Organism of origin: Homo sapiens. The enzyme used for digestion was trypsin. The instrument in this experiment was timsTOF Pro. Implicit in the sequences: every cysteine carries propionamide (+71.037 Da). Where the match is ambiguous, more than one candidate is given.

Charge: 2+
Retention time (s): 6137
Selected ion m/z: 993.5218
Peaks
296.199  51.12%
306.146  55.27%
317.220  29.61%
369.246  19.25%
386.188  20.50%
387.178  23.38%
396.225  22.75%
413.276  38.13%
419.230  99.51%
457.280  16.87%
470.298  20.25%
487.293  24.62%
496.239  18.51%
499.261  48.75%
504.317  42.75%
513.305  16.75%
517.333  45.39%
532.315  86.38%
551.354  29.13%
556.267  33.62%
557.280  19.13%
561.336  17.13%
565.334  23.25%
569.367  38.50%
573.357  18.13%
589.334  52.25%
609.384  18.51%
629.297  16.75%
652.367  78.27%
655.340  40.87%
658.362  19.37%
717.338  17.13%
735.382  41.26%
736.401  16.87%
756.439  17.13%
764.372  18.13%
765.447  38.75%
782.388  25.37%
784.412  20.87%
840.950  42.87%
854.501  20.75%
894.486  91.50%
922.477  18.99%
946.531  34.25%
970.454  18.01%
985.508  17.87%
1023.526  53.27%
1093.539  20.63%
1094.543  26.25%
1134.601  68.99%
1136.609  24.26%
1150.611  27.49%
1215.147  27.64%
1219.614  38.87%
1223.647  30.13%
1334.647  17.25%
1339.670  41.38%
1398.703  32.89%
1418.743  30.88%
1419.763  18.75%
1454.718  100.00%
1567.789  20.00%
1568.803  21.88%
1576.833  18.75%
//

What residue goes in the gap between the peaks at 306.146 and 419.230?
The step is 113.084; leucine or isoleucine (L/I) has residue mass 113.084 and matches it.

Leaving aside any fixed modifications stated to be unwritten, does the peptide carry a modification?
No, none.

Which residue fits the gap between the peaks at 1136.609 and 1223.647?
The interval measures 87.038 and matches serine (S), residue mass 87.032.

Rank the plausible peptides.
{"AAYLLGCSLEELSSAIFK": 0.99}

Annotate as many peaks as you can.
b3 at 306.146; b4 at 419.230; a5 at 504.317; b5 at 532.315; a6 at 561.336; y5 at 565.334; b6 at 589.334; y6 at 652.367; y7 at 765.447; y14++ at 784.412; y15++ at 840.950; y8 at 894.486; y16++ at 922.477; y9 at 1023.526; y10 at 1136.609; y11 at 1223.647; b12 at 1334.647; y13 at 1454.718; y14 at 1567.789; y14 iso1 at 1568.803
Looks chimeric with: ITVVGVGQVGMACAISILGK, 2+, precursor 994.06. Ions: y3 at 317.220; b4 at 413.276; b5 at 470.298; y5 at 517.333; b6 at 569.367; y11 at 1134.601; y14 at 1418.743